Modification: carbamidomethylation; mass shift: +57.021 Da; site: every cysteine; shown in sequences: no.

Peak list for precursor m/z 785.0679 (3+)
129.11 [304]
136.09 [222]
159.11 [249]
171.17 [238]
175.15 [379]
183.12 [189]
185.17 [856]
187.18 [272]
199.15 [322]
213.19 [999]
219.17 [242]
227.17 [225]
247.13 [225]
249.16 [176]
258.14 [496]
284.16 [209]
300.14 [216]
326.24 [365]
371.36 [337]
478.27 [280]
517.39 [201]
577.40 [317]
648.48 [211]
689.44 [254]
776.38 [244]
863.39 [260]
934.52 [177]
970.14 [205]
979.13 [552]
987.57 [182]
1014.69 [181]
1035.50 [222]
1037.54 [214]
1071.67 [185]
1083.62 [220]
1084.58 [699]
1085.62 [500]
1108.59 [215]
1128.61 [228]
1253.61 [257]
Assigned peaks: 175.15 [y1] | 478.27 [y4] | 577.40 [y5] | 648.48 [y6] | 776.38 [y7] | 863.39 [y8] | 934.52 [y9] | 1035.50 [y10] | 1253.61 [y12] | 979.13 [y18++] | 1014.69 [y19++] | 213.19 [b2] | 326.24 [b3] | 199.15 [b4++] | 970.14 [y18-H2O++] | 1083.62 [b10-NH3] | 185.17 [a2]
Sequence: IVLAPDSFKESMTASQAVTAMR [confident, 99%]
Modifications: none; Chemical formula: C101H169N27O33S2; Monoisotopic mass: 2352.1818 Da; Precursor error: +0.0 ppm; Bond coverage: 12 of 21; Source protein: Glycerate kinase (MSMEG_2528, A0QVC7); Neutral mass: 2352.182 Da; Order not shown by the fragments: I1-V2, P5-E10, S11-M12, T19-M21

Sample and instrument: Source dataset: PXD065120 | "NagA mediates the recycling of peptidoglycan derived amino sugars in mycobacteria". Species of origin: Mycolicibacterium smegmatis. Sample conditions: material: whole cells; medium: Middlebrook 7H9; time: mid-exponential phase (OD600 0.8); genotype: wild type. Cleavage enzyme: trypsin. MS instrument: Orbitrap Fusion. Fragment m/z values are accurate only to about 0.5.